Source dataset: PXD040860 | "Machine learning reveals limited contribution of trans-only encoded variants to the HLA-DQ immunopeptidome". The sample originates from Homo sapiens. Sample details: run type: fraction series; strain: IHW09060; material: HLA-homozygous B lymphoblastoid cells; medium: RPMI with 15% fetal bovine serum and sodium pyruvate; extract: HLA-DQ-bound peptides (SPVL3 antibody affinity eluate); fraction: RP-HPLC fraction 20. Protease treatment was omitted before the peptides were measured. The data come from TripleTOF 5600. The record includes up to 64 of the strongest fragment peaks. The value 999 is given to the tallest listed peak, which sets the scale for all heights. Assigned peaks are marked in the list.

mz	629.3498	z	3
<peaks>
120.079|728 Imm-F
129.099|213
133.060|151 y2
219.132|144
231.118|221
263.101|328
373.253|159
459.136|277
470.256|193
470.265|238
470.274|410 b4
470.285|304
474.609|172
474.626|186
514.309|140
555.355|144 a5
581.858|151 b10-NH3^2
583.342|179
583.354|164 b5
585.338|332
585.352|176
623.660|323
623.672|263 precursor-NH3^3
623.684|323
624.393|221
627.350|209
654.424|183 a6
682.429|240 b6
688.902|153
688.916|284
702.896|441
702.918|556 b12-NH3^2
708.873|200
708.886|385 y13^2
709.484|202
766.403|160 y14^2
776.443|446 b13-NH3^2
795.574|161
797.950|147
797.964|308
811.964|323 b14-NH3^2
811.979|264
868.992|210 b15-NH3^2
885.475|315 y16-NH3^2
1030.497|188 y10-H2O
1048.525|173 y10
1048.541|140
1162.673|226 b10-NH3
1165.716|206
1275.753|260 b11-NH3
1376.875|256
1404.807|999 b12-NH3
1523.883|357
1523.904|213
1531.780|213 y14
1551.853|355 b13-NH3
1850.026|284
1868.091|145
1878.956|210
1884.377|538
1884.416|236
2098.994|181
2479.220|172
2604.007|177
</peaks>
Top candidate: VVRDLVRQGRLEFANGG, 0.90
Molecular formula: C81H136N28O24
Mass error: -0.3 ppm
Matched intensity: 43%
Cleavages seen: 6 of 16
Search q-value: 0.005
Protein: Lysosomal alpha-mannosidase (MAN2B1, O00754)
Residues: 138-154
Taxon: Homo sapiens